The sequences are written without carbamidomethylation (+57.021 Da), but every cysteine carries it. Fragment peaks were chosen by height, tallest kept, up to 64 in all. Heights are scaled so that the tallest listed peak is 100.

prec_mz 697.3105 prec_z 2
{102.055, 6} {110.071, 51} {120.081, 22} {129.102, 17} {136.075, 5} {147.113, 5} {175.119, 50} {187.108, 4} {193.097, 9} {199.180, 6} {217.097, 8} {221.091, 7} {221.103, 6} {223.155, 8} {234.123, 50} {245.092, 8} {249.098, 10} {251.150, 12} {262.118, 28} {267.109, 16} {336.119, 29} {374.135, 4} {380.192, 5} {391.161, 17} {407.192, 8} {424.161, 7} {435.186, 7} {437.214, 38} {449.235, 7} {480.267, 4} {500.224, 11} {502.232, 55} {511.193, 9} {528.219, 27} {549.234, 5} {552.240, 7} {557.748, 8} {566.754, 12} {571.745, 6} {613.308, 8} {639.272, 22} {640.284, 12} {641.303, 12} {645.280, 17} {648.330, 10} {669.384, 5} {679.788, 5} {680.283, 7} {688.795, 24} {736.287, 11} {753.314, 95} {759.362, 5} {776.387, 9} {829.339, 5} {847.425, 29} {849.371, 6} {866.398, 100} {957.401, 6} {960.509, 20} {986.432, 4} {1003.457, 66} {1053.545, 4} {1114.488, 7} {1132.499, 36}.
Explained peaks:
m/z 175.12: y1 +R
m/z 437.21: y3 +FD
m/z 552.24: y4 +D
m/z 639.27: y5 +S
m/z 753.31: y6 +N
m/z 866.40: y7 +L
m/z 1003.46: y8 +H
m/z 502.23: y8^2
m/z 1132.50: y9 +E
m/z 566.75: y9^2
m/z 640.28: y10^2 +F
m/z 262.12: b2 +NF
m/z 391.16: b3 +E
m/z 528.22: b4 +H
m/z 641.30: b5 +L
m/z 957.40: b8 +NSD
m/z 736.29: y6-NH3
m/z 849.37: y7-NH3
m/z 986.43: y8-NH3
m/z 1114.49: y9-H2O
m/z 557.75: y9-H2O^2
m/z 245.09: b2-NH3
m/z 374.14: b3-NH3
m/z 511.19: b4-NH3
m/z 234.12: a2
m/z 500.22: a4
m/z 613.31: a5
m/z 688.80: parent-NH3^2
m/z 223.16: internal HL-CO
m/z 249.10: internal EH-H2O
m/z 251.15: internal HL
m/z 267.11: internal EH
m/z 380.19: internal EHL
m/z 102.06: immonium E
m/z 110.07: immonium H
m/z 120.08: immonium F
Ranked matches:
  NFEHLNSDFDR (prob. 99%)
PTMs: none; Precursor error: +0.4 ppm; Intensity explained: 77%; Bonds covered: 9 of 10; Protein match: NADP-dependent malic enzyme (ME1, P48163); Residues: 61-71; Precursor neutral mass: 1392.606 Da; Order not fixed by the main ion series: F9-D10
Apparently also in the isolation window: GYDVIAQAQSGTGK (2+, m/z 697.85): y1 147.11, b2 221.09, b3 336.12, b4 435.19, y5 449.24, y7 648.33, y8 776.39, y9 847.43, y10 960.51

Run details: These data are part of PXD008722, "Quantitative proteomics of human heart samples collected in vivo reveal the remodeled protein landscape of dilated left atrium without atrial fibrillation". Species: Homo sapiens. Sample conditions: material: right atrium biopsy; clinical group: mitral valve regurgitation; fraction: 9. The enzyme used for digestion was trypsin. Instrument: Q Exactive; fragmentation: HCD.